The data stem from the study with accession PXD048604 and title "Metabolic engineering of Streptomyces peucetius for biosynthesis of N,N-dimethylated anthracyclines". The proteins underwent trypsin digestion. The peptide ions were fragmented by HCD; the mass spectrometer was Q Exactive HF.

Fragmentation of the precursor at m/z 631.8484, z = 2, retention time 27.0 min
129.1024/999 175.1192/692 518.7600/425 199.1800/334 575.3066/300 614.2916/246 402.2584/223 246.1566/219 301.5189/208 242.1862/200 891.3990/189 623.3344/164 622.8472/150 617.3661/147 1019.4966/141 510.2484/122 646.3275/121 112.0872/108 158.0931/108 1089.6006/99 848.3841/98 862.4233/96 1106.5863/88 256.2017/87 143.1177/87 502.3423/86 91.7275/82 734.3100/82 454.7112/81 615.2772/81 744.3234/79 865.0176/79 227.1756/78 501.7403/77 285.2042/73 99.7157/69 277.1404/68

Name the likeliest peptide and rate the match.
ILKFDEDARR
Estimated confidence: firm, 99%

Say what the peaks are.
{"175.1192": "y(1)", "518.7600": "y(8)++", "199.1800": "a(2)", "575.3066": "y(9)++", "402.2584": "y(3)", "242.1862": "int LK", "891.3990": "y(7)-NH3", "623.3344": "p-NH3++", "622.8472": "p-H2O++", "617.3661": "b(5)", "1019.4966": "y(8)-NH3", "510.2484": "y(8)-NH3++", "646.3275": "y(5)", "112.0872": "immonium R-NH3", "158.0931": "y(1)-NH3", "502.3423": "b(4)", "454.7112": "y(7)++", "744.3234": "y(6)-NH3", "227.1756": "b(2)"}

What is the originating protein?
Chaperonin GroEL (groL, A0ABY6IDB0), residues 4 to 13.